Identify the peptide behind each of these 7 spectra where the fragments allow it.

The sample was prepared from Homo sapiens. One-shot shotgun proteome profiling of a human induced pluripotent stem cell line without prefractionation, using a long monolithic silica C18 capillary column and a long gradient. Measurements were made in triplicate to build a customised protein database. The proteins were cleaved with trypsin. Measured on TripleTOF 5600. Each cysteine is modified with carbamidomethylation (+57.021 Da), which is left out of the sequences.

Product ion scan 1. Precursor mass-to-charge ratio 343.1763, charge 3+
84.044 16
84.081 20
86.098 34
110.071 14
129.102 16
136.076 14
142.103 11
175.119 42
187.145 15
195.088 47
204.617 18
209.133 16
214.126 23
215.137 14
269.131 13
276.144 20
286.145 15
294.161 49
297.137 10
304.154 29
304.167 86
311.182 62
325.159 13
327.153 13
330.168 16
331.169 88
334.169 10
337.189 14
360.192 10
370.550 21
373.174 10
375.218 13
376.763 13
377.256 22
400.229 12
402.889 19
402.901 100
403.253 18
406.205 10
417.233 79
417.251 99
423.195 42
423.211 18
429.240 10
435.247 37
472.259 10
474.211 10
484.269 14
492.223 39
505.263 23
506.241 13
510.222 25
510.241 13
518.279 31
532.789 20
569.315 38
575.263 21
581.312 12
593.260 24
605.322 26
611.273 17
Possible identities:
#1 HGVESTLER [almost certain]
Calculated monoisotopic mass: 1026.5094 Da
Backbone bonds with an ion: 7 of 8
Organism: Homo sapiens
Order not shown by the fragments: H1-G2
Explained peaks: y3 at 417.251, y2 at 304.167, b3 at 294.161, b2 at 195.088, y1 at 175.119, b4 at 423.195, b5-H2O at 492.223, Imm-L/I at 86.098, y5 at 605.322, b5 at 510.222, b6-H2O at 593.260, b3-H2O at 276.144, b6 at 611.273, Imm-E-H2O at 84.044, Imm-H at 110.071, b6-H2O^2 at 297.137, int GVES at 373.174

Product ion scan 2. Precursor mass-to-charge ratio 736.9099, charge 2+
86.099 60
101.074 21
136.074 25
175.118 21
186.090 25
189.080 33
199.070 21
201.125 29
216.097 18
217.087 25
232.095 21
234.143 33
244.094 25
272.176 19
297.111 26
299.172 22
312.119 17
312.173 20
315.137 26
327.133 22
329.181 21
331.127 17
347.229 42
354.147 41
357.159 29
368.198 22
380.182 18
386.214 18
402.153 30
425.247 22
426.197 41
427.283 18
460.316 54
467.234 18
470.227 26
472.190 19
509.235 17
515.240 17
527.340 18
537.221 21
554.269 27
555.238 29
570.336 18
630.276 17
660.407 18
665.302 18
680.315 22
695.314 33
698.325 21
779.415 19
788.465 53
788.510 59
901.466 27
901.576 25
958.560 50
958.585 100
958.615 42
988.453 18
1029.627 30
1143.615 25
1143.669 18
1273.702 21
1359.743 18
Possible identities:
#1 LSENAGIQSLLLSK [almost certain]
Calculated monoisotopic mass: 1471.8246 Da
Backbone bonds with an ion: 9 of 13
Organism: Homo sapiens
Order not shown by the fragments: I7-L10, S13-K14
Explained peaks: y9 at 958.585, Imm-L/I at 86.099, y4 at 460.316, y3 at 347.229, b4-H2O at 426.197, y2 at 234.143, y10 at 1029.627, b2 at 201.125, b6-NH3 at 555.238, y8 at 901.576, int GIQ at 299.172, int IQS at 329.181, y11 at 1143.669, y13 at 1359.743, b5 at 515.240

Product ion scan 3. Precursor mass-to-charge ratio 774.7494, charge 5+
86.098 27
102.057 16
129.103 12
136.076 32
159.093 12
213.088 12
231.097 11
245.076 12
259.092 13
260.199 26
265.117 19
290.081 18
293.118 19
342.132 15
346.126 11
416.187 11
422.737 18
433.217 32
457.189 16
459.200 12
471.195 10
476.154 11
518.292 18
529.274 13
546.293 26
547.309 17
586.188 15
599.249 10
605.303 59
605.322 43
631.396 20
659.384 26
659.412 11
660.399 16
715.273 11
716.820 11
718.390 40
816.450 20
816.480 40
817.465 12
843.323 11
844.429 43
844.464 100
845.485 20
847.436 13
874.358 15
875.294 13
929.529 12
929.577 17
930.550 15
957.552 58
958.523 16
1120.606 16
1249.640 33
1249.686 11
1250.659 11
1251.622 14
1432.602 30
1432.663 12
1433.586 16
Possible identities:
#1 RFEIINAIYEPTEEECEWKPDEEDEISEELK [highly likely]
Calculated monoisotopic mass: 3868.7513 Da
Backbone bonds with an ion: 13 of 30
Organism: Homo sapiens
Order not shown by the fragments: R1-E3, N6-A7, P11-K19, P20-D24, L30-K31
Explained peaks: b7 at 844.464, b8 at 957.552, y5 at 605.322, b14-H2O^2 at 844.429, y6 at 718.390, b10 at 1249.640, b3 at 433.217, Imm-Y at 136.076, y12 at 1432.602, Imm-L/I at 86.098, b5 at 659.384, y2 at 260.199, b4 at 546.293, b7^2 at 422.737, y4 at 518.292, int EC at 290.081, b9 at 1120.606, int EPTE at 457.189, y21^3 at 874.358, int EE at 259.092, b4-NH3 at 529.274, y7 at 847.436, Imm-W at 159.093, int DE at 245.076, int PD at 213.088, y1-H2O at 129.103, b3-NH3 at 416.187, int CEW at 476.154, y12^2 at 716.820, int TE at 231.097

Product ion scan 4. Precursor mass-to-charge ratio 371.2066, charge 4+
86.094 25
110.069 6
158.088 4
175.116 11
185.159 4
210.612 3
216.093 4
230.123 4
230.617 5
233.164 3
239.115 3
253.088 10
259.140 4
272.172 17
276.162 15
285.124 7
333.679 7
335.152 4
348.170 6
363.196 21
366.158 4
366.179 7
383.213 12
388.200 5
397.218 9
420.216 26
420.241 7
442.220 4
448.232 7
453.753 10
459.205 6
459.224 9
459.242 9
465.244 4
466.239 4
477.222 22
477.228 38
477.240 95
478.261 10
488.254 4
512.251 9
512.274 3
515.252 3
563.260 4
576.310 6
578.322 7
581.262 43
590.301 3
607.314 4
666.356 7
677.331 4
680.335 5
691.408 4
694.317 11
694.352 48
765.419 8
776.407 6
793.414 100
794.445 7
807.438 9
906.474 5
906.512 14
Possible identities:
#1 SQIHDIVLVGGSTR [almost certain]
Calculated monoisotopic mass: 1480.7998 Da
Backbone bonds with an ion: 11 of 13
Organism: Homo sapiens
Order not shown by the fragments: S1-Q2, I3-H4
Explained peaks: b7 at 793.414, y5 at 477.240, b6 at 694.352, b5 at 581.262, y4 at 420.216, Imm-L/I at 86.094, y3 at 363.196, y2 at 276.162, b8 at 906.512, y1 at 175.116, b8^2 at 453.753, y5-H2O at 459.224, b7^2 at 397.218, a7 at 765.419, b4-H2O at 448.232, a6 at 666.356, Imm-H at 110.069, y6 at 576.310, b7-NH3 at 776.407, b7-H2O^2 at 388.200, b2 at 216.093, b5-H2O at 563.260, y2-NH3 at 259.140, int HDIV at 465.244, b6-NH3 at 677.331, b4 at 466.239, y5-H2O^2 at 230.123, y4^2 at 210.612

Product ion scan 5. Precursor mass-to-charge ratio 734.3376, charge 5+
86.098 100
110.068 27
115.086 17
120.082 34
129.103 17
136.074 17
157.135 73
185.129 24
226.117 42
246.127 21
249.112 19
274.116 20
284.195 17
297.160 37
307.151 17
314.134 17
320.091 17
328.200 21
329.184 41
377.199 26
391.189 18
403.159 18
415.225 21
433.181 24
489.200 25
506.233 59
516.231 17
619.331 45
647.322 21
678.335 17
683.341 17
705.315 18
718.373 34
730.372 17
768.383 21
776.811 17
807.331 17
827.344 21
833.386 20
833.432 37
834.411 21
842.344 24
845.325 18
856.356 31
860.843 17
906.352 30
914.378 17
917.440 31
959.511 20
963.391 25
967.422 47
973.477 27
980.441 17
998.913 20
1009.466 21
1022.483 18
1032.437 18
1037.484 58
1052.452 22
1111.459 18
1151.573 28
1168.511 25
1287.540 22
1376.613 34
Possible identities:
#1 AIVDCGFEHPSEVQHECIPQAILGM[Oxidation]DVLCQAK [about even]
Explained peaks: Imm-L/I at 86.098, a2 at 157.135, y4 at 506.233, y9 at 1037.484, y5 at 619.331, y3-NH3 at 329.184, y7 at 833.432, Imm-F at 120.082, y9-CH4SO at 973.477, b2 at 185.129, y3-H2O at 328.200, int PSE at 314.134, y8 at 980.441, y1-H2O at 129.103, b3 at 284.195, int GM[Oxidation]D at 320.091

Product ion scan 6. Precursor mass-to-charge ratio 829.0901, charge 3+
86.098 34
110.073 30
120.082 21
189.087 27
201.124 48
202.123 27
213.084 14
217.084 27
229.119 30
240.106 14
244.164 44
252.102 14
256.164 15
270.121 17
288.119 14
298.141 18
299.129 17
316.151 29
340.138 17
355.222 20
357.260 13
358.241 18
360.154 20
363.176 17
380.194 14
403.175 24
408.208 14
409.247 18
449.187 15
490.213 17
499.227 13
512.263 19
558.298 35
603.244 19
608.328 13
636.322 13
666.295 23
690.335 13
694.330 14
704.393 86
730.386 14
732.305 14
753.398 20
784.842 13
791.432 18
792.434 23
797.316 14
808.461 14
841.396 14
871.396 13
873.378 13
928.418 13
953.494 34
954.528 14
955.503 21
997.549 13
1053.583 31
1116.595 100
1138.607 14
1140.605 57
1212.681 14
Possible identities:
#1 LAADPSVVNLGQGFPDISPPTYVK [more likely than not]
Explained peaks: y10 at 1116.595, y6 at 704.393, Imm-L/I at 86.098, int DIS at 316.151, Imm-F at 120.082, y14^2 at 753.398, int FPD at 360.154, y7 at 791.432, int DIS-H2O at 298.141, y3 at 409.247, b3 at 256.164

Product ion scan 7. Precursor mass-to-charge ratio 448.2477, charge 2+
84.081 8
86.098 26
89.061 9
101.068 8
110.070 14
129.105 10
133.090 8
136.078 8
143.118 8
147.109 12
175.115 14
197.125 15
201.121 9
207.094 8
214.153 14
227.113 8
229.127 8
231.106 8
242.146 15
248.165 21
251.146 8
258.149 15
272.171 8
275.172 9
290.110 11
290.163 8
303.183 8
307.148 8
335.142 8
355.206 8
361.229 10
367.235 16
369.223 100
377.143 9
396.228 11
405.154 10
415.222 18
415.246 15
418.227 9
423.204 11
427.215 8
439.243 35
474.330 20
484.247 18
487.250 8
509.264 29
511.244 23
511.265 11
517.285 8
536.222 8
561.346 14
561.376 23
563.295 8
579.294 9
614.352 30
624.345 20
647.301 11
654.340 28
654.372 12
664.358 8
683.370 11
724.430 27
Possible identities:
#1 QIGIDPPR [about even]
Explained peaks: y3 at 369.223, parent-H2O^2 at 439.243, b5-H2O at 509.264, Imm-L/I at 86.098, b6 at 624.345, y4 at 484.247, b2 at 242.146, a2 at 214.153, y1 at 175.115, y2 at 272.171, y5-H2O^2 at 290.163